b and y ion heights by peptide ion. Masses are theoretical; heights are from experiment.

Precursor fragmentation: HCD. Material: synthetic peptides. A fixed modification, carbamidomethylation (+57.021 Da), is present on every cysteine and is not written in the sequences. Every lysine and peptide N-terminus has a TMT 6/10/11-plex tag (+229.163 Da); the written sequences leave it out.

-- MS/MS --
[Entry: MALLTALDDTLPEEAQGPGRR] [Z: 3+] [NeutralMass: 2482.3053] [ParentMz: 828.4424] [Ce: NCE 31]
#mass  Intensity  annotation
175.119  10  y1
271.662  2  y5^2
361.211  11  b1
371.209  24  y7^2
432.248  12  b2
435.731  18  y8^2
542.316  3  y5
545.332  17  b3
548.778  30  y10^2
605.320  5  y11^2
655.844  100  y12^2
658.416  22  b4
713.358  89  y13^2
759.464  21  b5
770.871  5  y14^2
830.501  34  b6
862.932  7  y16^2
913.456  14  y17^2
943.585  14  b7
969.998  17  y18^2
1026.540  15  y19^2
1058.612  38  b8
1062.058  32  y20^2
1096.549  23  y10
1155.104  20  b20^2
1173.639  45  b9
1274.686  13  b10
1310.681  3  y12
1387.770  13  b11
1425.708  3  y13
1742.908  3  b14

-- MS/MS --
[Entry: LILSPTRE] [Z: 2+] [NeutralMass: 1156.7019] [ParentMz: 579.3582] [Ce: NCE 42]
#mass  Intensity  annotation
148.060  5  y1
304.162  9  y2
343.254  100  b1
456.338  47  b2
502.262  14  y4
505.832  11  b7^2
569.422  48  b3
589.294  11  y5
656.454  52  b4
702.378  21  y6
815.462  24  y7

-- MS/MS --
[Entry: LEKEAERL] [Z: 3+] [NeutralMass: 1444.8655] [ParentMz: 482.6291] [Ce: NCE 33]
#mass  Intensity  annotation
132.102  17  y1
288.203  53  y2
343.254  18  b1
415.281  28  b3^2
417.246  4  y3
472.297  19  b2
479.802  100  b4^2
487.795  19  y6^2
488.283  50  y4
515.321  65  b5^2
552.317  29  y7^2
579.842  95  b6^2
617.325  5  y5

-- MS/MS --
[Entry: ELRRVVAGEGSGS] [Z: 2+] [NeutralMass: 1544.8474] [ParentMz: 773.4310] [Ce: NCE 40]
#mass  Intensity  annotation
106.050  11  y1
163.071  30  y2
250.103  8  y3
307.125  7  y4
359.213  66  b1
472.297  16  b2
491.822  11  b6^2
493.189  11  y6
527.340  14  b7^2
555.851  20  b8^2
564.226  7  y7
594.328  100  y12^2
620.372  77  b9^2
628.398  21  b3
648.883  17  b10^2
692.399  10  b11^2
720.910  35  b12^2
918.464  22  y10
1187.649  11  y12

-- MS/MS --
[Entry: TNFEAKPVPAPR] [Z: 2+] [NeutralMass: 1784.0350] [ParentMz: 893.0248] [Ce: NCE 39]
#mass  Intensity  annotation
175.119  78  y1
272.172  38  y2
331.218  45  b1
440.262  100  y4
445.261  58  b2
575.337  47  b6^2
636.383  79  y6
673.398  97  b8^2
721.372  76  b4
757.443  61  b10^2
792.409  46  b5
1064.678  75  y8
1149.667  68  b6
1193.720  34  y9
1340.789  40  y10
1454.832  33  y11

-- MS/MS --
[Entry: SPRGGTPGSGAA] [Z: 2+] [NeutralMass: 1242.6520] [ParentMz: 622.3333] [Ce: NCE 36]
#mass  Intensity  annotation
161.092  17  y2
218.114  5  y3
305.146  5  y4
317.202  30  b1
393.227  17  b6^2
459.220  57  y6
470.264  18  b8^2
513.780  26  b9^2
542.291  100  b10^2
570.356  7  b3
577.809  71  b11^2
785.447  23  b6
927.464  48  y11
939.521  17  b8
1026.553  11  b9
1083.574  25  b10